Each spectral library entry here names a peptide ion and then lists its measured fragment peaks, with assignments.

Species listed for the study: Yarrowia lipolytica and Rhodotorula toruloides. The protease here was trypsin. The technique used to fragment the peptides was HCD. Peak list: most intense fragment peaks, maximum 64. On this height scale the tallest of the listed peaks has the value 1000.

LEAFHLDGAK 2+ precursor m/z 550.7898
(215.139 : 1000) (a2+),
(886.402 : 993),
(187.144 : 987),
(858.450 : 950) (y8+),
(148.222 : 753),
(243.134 : 723) (b2+),
(917.463 : 563),
(988.497 : 494),
(787.413 : 493) (y7+),
(803.408 : 491),
(429.728 : 464) (y8++),
(640.344 : 449) (y6+),
(494.248 : 435) (y9++),
(815.366 : 412),
(136.076 : 401),
(157.134 : 395),
(314.174 : 359) (b3+),
(485.246 : 356) (y9-H2O++),
(185.129 : 352),
(987.498 : 295) (y9+),
(299.172 : 287),
(120.081 : 283) (F immonium),
(447.233 : 254),
(275.172 : 251) (y3+),
(511.278 : 230),
(916.490 : 228),
(503.286 : 227) (y5+),
(690.335 : 220),
(249.162 : 214),
(173.129 : 196),
(487.231 : 189),
(541.776 : 188),
(129.102 : 183) (y1-H2O+),
(560.316 : 177),
(178.315 : 175),
(390.200 : 173) (y4+),
(216.097 : 172),
(147.112 : 164) (y1+),
(800.495 : 160),
(887.394 : 160),
(729.107 : 153),
(143.118 : 152),
(728.327 : 152),
(899.422 : 150),
(320.676 : 146) (y6++),
(689.362 : 146),
(859.439 : 140),
(868.081 : 137),
(686.844 : 136),
(148.231 : 135),
(201.123 : 134) (y2-NH3+),
(213.160 : 133),
(598.294 : 128) (b5+),
(130.086 : 126) (y1-NH3+),
(175.118 : 119),
(233.338 : 116),
(301.616 : 113),
(110.071 : 112) (H immonium),
(185.166 : 111),
(163.667 : 98),
(156.825 : 93),
(184.352 : 89),
(140.325 : 75)
Match confidence: 99%

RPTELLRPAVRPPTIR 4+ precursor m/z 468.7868
(572.680 : 1000) (y15+++),
(464.530 : 845) (p-NH3++++),
(605.031 : 748),
(503.810 : 674) (y9++),
(454.025 : 599),
(419.708 : 525),
(463.633 : 449) (y12+++),
(457.782 : 415),
(583.355 : 407) (y5+),
(430.598 : 352) (b11+++),
(178.321 : 333),
(433.762 : 325) (b7++),
(428.712 : 295),
(175.118 : 290) (y1+),
(454.274 : 271),
(120.079 : 258),
(464.283 : 258) (p-H2O++++),
(557.346 : 251),
(486.304 : 234) (y4+),
(292.180 : 230) (y5++),
(517.811 : 218) (b9++),
(567.008 : 202),
(484.250 : 197) (b4+),
(636.888 : 191) (b11-NH3++),
(481.257 : 191),
(136.075 : 175),
(147.112 : 166),
(504.318 : 162),
(528.982 : 161) (b14+++),
(110.071 : 147),
(710.307 : 147),
(458.038 : 141),
(540.335 : 140) (y14+++),
(402.713 : 138),
(724.405 : 136),
(821.495 : 136) (y7-NH3+),
(411.720 : 135),
(511.562 : 131),
(204.135 : 122),
(199.179 : 118),
(567.335 : 116) (b10++),
(458.273 : 114),
(514.313 : 111),
(432.233 : 109),
(597.339 : 104) (b5+),
(129.101 : 103),
(410.703 : 98),
(553.349 : 96),
(477.149 : 95),
(157.107 : 82) (y1-H2O+),
(211.388 : 80),
(115.086 : 73),
(150.307 : 68),
(119.788 : 62)
Match confidence: 99%

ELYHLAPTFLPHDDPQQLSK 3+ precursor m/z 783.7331
(777.730 : 1000) (p-H2O+++),
(582.786 : 594) (y10++),
(1164.565 : 574) (y10+),
(847.431 : 482) (y15++),
(700.398 : 401) (y6+),
(811.912 : 337) (y14++),
(648.670 : 290) (y17+++),
(903.972 : 288) (y16++),
(727.376 : 287) (b6+),
(1185.631 : 263) (b10+),
(703.025 : 223) (y18+++),
(1072.546 : 207) (b9+),
(930.453 : 197) (y8+),
(656.340 : 177) (b5+),
(825.401 : 173) (b14++),
(972.501 : 158) (y17++),
(543.256 : 154) (b4+),
(234.144 : 145) (y2+),
(178.319 : 135),
(1067.509 : 129) (y9+),
(120.080 : 108) (F immonium),
(937.962 : 103) (b16++),
(534.261 : 103) (y9++),
(709.366 : 98) (b6-H2O+),
(1054.031 : 98) (y18++),
(1001.987 : 96) (b17++),
(110.070 : 95) (H immonium),
(815.424 : 94) (y7+),
(668.444 : 86),
(465.172 : 85) (internal PHDD),
(1167.620 : 84) (b10-H2O+),
(215.138 : 79) (a2+),
(1058.531 : 71) (b18++),
(136.075 : 68) (Y immonium),
(147.112 : 63) (y1+),
(907.466 : 62) (b8-H2O+),
(628.349 : 62) (a5+),
(525.245 : 61) (b4-H2O+),
(527.770 : 61) (b9-H2O++),
(1044.536 : 61),
(740.713 : 60),
(639.328 : 58) (y11++),
(816.397 : 56) (b14-H2O++),
(515.259 : 54) (a4+),
(638.326 : 54) (b5-H2O+),
(439.263 : 52),
(301.128 : 50) (internal YH),
(925.488 : 49),
(573.778 : 48) (y10-H2O++),
(251.151 : 48) (internal HL),
(539.252 : 47),
(347.228 : 47) (y3+),
(235.118 : 47) (internal PH),
(1277.656 : 46) (y11+),
(414.211 : 45) (internal LYH),
(622.804 : 45),
(322.186 : 45) (internal HLA),
(923.422 : 45),
(882.436 : 44),
(485.250 : 44) (internal YHLA),
(129.101 : 43) (y1-H2O+),
(243.133 : 43) (b2+),
(1102.050 : 42) (b19++),
(931.443 : 41)
Match confidence: 99%